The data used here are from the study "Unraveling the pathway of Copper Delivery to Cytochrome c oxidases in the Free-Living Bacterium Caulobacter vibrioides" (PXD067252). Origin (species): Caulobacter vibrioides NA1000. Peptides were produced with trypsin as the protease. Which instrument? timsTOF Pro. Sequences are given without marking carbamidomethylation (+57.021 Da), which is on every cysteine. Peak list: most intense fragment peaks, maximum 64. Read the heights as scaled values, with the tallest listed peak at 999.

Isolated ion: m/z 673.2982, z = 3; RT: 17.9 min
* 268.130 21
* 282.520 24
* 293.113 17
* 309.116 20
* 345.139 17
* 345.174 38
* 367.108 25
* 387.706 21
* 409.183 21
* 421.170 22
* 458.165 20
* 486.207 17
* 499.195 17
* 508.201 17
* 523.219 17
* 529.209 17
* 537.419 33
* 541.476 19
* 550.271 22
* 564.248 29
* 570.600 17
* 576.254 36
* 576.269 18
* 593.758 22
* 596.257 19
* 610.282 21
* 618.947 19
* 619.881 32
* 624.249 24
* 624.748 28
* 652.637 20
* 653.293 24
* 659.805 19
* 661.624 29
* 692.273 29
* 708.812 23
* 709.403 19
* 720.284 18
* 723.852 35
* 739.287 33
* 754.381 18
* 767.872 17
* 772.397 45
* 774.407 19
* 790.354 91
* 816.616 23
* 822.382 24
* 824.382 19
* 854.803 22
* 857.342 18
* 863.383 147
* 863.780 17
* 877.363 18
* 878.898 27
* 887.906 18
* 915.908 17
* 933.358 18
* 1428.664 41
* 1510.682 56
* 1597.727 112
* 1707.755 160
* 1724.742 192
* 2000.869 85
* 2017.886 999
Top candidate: YEQSPDHHHDHLIDM[Oxidation]K
Est. probability: 99%
Elemental formula: C86H124N26O29S | Calculated monoisotopic mass: 2016.8748 Da | Precursor mass error: -1.0 ppm | Matched intensity: 66% | Backbone bonds with an ion: 10 of 15 | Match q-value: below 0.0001 | From protein: Ferric uptake regulation protein (fur, A0A0H3C2M1) | Species: Caulobacter vibrioides | Measured neutral mass: 2016.873 Da
Fragment matches:
* 268.130 21 (unknown)
* 282.520 24 (unknown)
* 293.113 17 (b2)
* 309.116 20 (unknown)
* 345.139 17 (int(EQS))
* 345.174 38 (y3-CH4SO)
* 367.108 25 (unknown)
* 387.706 21 (unknown)
* 409.183 21 (y3)
* 421.170 22 (b3)
* 458.165 20 (unknown)
* 486.207 17 (unknown)
* 499.195 17 (unknown)
* 508.201 17 (b4)
* 523.219 17 (unknown)
* 529.209 17 (unknown)
* 537.419 33 (unknown)
* 541.476 19 (unknown)
* 550.271 22 (unknown)
* 564.248 29 (unknown)
* 570.600 17 (unknown)
* 576.254 36 (unknown)
* 576.269 18 (unknown)
* 593.758 22 (unknown)
* 596.257 19 (unknown)
* 610.282 21 (unknown)
* 618.947 19 (y15 3+)
* 619.881 32 (unknown)
* 624.249 24 (unknown)
* 624.748 28 (unknown)
* 652.637 20 (unknown)
* 653.293 24 (unknown)
* 659.805 19 (unknown)
* 661.624 29 (unknown)
* 692.273 29 (b11 2+)
* 708.812 23 (unknown)
* 709.403 19 (unknown)
* 720.284 18 (b6)
* 723.852 35 (unknown)
* 739.287 33 (int(PDHHHD))
* 754.381 18 (y6-H2O)
* 767.872 17 (unknown)
* 772.397 45 (y6)
* 774.407 19 (unknown)
* 790.354 91 (y13-H2O 2+)
* 816.616 23 (unknown)
* 822.382 24 (unknown)
* 824.382 19 (unknown)
* 854.803 22 (unknown)
* 857.342 18 (b7)
* 863.383 147 (y14 2+)
* 863.780 17 (unknown)
* 877.363 18 (unknown)
* 878.898 27 (unknown)
* 887.906 18 (unknown)
* 915.908 17 (unknown)
* 933.358 18 (unknown)
* 1428.664 41 (unknown)
* 1510.682 56 (y12)
* 1597.727 112 (y13)
* 1707.755 160 (y14-H2O)
* 1724.742 192 (b14)
* 2000.869 85 (unknown)
* 2017.886 999 (precursor)